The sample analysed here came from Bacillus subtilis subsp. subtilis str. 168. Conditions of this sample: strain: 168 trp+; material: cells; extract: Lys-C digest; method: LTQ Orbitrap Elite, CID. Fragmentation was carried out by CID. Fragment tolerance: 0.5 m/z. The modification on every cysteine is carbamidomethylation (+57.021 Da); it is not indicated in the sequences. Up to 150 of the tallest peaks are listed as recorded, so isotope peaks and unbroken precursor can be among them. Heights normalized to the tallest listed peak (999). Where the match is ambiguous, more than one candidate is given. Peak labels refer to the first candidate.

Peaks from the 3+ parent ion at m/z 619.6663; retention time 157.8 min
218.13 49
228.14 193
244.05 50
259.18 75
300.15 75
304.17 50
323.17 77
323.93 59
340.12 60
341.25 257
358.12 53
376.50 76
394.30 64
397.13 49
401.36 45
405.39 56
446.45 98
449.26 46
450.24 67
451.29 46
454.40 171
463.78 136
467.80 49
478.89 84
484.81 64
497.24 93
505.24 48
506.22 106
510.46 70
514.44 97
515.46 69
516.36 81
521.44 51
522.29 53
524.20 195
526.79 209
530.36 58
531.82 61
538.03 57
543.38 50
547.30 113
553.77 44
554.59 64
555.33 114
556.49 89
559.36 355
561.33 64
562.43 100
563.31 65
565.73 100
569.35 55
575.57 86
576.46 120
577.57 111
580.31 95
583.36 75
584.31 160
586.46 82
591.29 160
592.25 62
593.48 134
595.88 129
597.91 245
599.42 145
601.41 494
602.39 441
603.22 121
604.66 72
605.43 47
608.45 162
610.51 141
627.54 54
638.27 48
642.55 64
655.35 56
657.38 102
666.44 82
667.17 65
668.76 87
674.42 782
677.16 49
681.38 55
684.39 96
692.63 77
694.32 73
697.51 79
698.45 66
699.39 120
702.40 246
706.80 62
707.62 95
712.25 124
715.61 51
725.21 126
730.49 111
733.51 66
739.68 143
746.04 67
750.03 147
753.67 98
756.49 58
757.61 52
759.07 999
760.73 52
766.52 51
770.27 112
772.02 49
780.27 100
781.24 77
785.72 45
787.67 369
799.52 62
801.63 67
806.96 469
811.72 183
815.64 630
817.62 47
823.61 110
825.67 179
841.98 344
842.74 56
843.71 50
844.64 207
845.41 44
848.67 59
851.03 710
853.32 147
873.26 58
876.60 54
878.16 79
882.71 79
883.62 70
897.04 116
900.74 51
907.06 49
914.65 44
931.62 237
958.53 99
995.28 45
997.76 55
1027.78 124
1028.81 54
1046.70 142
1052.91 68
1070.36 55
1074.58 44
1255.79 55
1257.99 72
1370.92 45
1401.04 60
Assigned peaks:
228.14 b2
341.25 b3
446.45 y4
454.40 b4
463.78 b8 2+
524.20 y10 2+
559.36 y5
569.35 b5
580.31 y11 2+
657.38 y6-NH3
674.42 y6
702.40 y13 2+
759.07 y14 2+
787.67 y7
811.72 b7
815.64 y15 2+
844.64 y8
851.03 y16 2+
931.62 y9
1046.70 y10
Match: [Carbamyl]-IAILDEIDSGLDIDALK
Probability correct: 75%
Observed mass: 1855.977 Da